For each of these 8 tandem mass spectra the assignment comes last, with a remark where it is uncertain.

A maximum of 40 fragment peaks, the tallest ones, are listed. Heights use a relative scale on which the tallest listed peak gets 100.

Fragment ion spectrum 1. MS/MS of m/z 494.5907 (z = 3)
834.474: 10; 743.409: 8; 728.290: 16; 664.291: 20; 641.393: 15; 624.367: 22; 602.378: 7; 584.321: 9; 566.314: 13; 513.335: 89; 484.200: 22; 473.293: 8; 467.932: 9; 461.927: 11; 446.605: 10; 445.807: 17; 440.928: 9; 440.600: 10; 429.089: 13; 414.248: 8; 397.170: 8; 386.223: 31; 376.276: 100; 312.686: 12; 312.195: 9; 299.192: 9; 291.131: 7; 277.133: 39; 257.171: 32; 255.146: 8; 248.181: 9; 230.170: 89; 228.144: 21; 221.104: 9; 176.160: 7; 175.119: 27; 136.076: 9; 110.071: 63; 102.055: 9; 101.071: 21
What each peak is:
| m/z | ion |
|---|---|
| 376.276 | y1 |
| 513.335 | y2 |
| 257.171 | y2^2 |
| 641.393 | y3 |
| 397.170 | b1 |
| 484.200 | b2 |
| 728.290 | b4 |
| 624.367 | y3-NH3 |
| 312.686 | y3-NH3^2 |
| 386.223 | b2-H3PO4 |
| 664.291 | b4-CH4SO |
| 101.071 | Q immonium |
| 110.071 | H immonium |
| 230.170 | tag ion |
Peptide call: (tmt)-S(ph)SPM(ox)LQHK(tmt)
Confidence: 0.90
Other contenders: (tmt)-SS(ph)PM(ox)LQHK(tmt) - 0.10
The doubt is over which residue is modified.
Molecular formula: C55[13C]8H107N14[15N]2O20PS
Intensity explained: 64%
Protein: Coiled coil domain containing 88A (Ccdc88a, A0ABK0LW68)
Protein positions: 1653-1660
Neutral mass: 1480.750 Da
Stretches of unproven order: P3-M4

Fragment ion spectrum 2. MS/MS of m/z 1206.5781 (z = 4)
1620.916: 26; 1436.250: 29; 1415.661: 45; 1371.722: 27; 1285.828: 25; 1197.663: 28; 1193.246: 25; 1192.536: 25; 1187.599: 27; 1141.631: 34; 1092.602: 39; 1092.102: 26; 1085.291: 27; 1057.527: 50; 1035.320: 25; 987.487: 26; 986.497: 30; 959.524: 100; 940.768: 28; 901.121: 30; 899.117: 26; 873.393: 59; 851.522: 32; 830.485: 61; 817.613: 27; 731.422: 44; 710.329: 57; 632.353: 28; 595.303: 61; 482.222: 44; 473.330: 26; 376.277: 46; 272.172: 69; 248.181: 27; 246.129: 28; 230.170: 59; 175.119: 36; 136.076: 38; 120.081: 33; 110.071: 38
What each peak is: -
Peptide call: unassigned
Neutral mass: 4822.283 Da

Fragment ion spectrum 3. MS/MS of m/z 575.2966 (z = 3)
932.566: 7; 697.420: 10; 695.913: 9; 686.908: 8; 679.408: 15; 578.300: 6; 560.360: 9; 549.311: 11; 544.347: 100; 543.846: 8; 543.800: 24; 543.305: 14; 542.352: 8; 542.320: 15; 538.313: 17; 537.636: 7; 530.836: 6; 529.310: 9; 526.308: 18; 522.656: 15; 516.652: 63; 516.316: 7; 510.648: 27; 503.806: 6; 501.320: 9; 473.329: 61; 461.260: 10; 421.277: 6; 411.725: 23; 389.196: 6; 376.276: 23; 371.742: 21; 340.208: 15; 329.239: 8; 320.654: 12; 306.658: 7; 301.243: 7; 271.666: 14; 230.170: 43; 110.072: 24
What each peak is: -
Peptide call: unidentified
Neutral mass: 1722.868 Da

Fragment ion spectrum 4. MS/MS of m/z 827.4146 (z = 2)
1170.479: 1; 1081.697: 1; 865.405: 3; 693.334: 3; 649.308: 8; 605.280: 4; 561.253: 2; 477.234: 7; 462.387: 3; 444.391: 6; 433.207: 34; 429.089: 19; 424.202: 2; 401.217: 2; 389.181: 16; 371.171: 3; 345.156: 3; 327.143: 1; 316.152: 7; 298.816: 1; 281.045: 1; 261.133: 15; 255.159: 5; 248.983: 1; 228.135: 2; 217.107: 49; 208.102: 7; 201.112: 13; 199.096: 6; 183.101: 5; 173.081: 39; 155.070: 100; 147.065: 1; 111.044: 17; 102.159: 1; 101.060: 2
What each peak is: -
Peptide call: no confident match
Neutral mass: 1652.815 Da

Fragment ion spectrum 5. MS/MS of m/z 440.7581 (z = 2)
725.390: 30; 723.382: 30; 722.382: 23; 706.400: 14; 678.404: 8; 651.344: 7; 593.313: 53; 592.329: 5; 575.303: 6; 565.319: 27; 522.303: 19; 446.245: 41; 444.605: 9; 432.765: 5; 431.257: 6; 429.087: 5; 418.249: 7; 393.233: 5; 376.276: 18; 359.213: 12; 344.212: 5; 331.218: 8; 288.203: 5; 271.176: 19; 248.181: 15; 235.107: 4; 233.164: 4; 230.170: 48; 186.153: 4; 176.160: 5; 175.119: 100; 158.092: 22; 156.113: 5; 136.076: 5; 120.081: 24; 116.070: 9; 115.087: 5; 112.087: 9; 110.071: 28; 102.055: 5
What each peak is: -
Peptide call: not identified
Neutral mass: 879.502 Da

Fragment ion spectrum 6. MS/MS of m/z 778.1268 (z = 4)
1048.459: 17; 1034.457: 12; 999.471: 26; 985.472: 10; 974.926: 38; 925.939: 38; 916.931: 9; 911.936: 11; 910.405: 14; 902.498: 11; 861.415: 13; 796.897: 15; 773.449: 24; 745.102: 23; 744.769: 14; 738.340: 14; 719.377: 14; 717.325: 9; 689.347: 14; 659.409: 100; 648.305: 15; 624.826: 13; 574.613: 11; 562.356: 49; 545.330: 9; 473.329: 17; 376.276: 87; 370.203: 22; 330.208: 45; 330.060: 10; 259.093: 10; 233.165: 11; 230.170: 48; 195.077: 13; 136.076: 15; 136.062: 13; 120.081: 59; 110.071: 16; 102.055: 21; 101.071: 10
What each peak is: -
Peptide call: no reliable match
Neutral mass: 3108.478 Da

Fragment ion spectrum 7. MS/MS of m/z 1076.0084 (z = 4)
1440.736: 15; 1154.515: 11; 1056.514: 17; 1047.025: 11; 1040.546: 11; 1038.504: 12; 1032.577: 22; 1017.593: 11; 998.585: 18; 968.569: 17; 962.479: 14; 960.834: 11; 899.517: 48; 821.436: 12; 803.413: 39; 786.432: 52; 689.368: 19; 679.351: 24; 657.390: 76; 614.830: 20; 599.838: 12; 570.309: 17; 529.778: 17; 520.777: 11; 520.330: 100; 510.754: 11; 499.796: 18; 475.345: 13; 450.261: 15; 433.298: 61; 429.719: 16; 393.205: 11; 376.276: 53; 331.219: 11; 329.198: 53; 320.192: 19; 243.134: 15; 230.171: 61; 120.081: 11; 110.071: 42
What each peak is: -
Peptide call: unassigned
Neutral mass: 4300.004 Da

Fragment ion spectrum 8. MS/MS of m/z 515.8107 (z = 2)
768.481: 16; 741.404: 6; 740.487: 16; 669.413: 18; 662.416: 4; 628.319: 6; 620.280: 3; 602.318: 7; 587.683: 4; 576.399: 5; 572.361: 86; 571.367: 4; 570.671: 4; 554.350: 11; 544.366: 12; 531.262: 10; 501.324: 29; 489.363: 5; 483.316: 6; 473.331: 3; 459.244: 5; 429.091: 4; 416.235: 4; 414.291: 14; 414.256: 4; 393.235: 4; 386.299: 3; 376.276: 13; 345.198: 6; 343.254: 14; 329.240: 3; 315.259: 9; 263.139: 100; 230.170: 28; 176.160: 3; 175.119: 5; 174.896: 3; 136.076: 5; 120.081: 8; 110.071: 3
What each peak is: -
Peptide call: unknown
Neutral mass: 1029.607 Da

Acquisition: Sample: Rattus norvegicus. The study asks how glucose stimulation changes protein phosphorylation and kinase activity over time in insulin-secreting rat beta-cells. INS-1E cells were exposed to high glucose (16.7 mM) or kept at low glucose (2.5 mM) for 5, 30 and 60 min. Samples were TMT10plex-multiplexed, so each run holds several conditions, and both phospho-enriched and non-enriched fractions were analysed. The protease used was trypsin. MS/MS acquired on LTQ Orbitrap Elite.